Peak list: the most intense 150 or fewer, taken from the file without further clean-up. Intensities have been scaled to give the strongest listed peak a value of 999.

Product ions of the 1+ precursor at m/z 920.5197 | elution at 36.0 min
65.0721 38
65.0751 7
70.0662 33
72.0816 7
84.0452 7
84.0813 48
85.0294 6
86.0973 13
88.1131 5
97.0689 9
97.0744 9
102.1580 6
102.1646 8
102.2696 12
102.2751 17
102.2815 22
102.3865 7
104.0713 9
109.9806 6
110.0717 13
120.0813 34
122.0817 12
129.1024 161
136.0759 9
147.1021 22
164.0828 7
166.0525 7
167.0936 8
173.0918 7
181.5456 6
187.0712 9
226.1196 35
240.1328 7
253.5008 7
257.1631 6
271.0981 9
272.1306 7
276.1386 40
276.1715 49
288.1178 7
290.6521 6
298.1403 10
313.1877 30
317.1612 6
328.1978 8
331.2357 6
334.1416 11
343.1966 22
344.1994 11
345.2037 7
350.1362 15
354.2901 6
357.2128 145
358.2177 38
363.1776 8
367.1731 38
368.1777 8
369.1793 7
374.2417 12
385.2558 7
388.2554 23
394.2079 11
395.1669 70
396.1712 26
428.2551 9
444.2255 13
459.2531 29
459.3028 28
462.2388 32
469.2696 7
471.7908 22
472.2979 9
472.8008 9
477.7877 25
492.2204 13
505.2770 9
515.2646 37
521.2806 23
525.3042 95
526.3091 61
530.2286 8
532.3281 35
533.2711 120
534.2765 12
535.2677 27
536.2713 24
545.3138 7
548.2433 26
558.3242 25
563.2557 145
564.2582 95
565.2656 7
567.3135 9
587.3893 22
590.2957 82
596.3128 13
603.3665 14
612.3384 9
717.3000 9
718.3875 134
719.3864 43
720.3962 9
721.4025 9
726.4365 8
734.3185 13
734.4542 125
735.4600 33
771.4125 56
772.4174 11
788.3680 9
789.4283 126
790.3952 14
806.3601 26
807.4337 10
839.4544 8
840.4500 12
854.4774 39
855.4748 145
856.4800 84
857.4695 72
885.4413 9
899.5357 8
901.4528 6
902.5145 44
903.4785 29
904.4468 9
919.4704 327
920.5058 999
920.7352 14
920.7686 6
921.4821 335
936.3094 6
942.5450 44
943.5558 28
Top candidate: ADFKAGKAL
Assignment confidence: high, 99%
PTMs: none
Molecular formula: C42H69N11O12
Error: -0.3 ppm
Intensity explained: 21%
Bonds covered: 7 of 8
From protein: Zinc finger CCCH domain-containing protein 15 (ZC3H15, Q8WU90)
Neutral mass: 919.512 Da
Annotation: 84.0813 = K-NH3 immonium, 86.0973 = L/I immonium, 120.0813 = F immonium, 187.0712 = b2, 257.1631 = KAG internal, 328.1978 = AGKA internal, 331.2357 = y3, 334.1416 = b3, 385.2558 = KAGK internal, 388.2554 = y4, 444.2255 = b4-H2O, 462.2388 = b4, 505.2770 = a5, 515.2646 = b5-H2O, 533.2711 = b5, 534.2765 = b5 isotope, 587.3893 = y6, 590.2957 = b6, 718.3875 = b7, 719.3864 = b7 isotope, 720.3962 = b7 2nd isotope, 734.4542 = y7, 735.4600 = y7 isotope, 771.4125 = b8-H2O, 772.4174 = b8-H2O isotope, 789.4283 = b8, 902.5145 = prec-H2O

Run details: The sample material stems from Homo sapiens. Sample details: strain: HMy2.C1R transfected with HLA-B*40:02; material: B lymphoblastoid cells; extract: HLA class I-bound peptides (W6/32 immunoaffinity, acid elution). The samples were not digested with a protease. The measurements used Q Exactive as the mass spectrometer and HCD for fragmentation.